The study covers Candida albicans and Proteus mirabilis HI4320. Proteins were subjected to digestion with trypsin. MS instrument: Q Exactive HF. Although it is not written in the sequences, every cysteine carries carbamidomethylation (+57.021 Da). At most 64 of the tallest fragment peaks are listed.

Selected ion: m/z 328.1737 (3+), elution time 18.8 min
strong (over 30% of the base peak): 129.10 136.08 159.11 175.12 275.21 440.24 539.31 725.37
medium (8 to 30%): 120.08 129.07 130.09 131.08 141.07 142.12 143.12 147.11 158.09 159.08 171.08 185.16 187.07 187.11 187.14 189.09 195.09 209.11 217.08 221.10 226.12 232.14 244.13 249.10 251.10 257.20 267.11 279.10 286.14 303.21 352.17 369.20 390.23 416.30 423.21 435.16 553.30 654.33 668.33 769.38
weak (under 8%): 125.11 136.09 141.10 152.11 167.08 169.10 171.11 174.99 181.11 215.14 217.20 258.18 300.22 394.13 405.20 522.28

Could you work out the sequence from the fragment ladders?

The neutral mass of the precursor (m/z 328.1737, 3+) is 981.499 Da.

Reading the y ions from the C-terminus, with water plus a proton (19.018) as the start:
y1 175.12: +156.10 = R
y2 232.14: +57.02 = G
y3 369.20: +137.06 = H
y4 440.24: +71.04 = A
y5 539.31: +99.07 = V
y6 654.33: +115.02 = D
y7 725.37: +71.04 = A
MH+ exceeds the last y ion by 257.14, corresponding to a gap that could be E + K, or R + T

These steps get as far as [257.14]ADVAHGR, leaving the gaps open.

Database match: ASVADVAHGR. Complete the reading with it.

ASV accounts for the 257.14 gap (calc. 257.138).
The peptide's calculated mass is 981.499 Da.

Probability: 0.99
Marked peaks: y4 (440.24); y1 (175.12); y5 (539.31); y7 (725.37); y3 (369.20); y6 (654.33); y2 (232.14); a2 (131.08); VAD internal (286.14); b2 (159.08); y3-NH3 (352.17); b2-H2O (141.07); y1-NH3 (158.09); y4-NH3 (423.21); y5-NH3 (522.28)